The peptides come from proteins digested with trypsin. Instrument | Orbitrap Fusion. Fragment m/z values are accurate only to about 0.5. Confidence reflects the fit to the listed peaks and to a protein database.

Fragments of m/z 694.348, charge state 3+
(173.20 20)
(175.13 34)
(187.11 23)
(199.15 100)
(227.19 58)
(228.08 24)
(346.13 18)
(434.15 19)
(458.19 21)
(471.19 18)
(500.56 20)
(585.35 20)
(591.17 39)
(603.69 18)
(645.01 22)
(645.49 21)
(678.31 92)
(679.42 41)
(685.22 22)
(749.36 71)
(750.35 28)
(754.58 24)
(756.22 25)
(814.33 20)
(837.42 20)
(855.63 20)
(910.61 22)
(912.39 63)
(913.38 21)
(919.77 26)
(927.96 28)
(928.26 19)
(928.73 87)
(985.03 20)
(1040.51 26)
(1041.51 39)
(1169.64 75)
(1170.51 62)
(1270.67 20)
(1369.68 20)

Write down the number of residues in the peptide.
Length: 18 residues.

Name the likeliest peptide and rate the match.
LLFSNHTVQEYASSETVR (confidence 0.99)

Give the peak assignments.
175.13 -> y1; 199.15 -> a2; 227.19 -> b2; 585.35 -> y10^2 or b10^2; 591.17 -> y5; 678.31 -> y6; 679.42 -> y6 iso1; 685.22 -> y12^2; 749.36 -> y7; 750.35 -> y7 iso1; 912.39 -> y8; 913.38 -> y8 iso1; 927.96 -> y16^2; 1040.51 -> b9; 1041.51 -> y9; 1169.64 -> b10 or y10; 1369.68 -> y12

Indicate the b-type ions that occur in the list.
b2 and b9.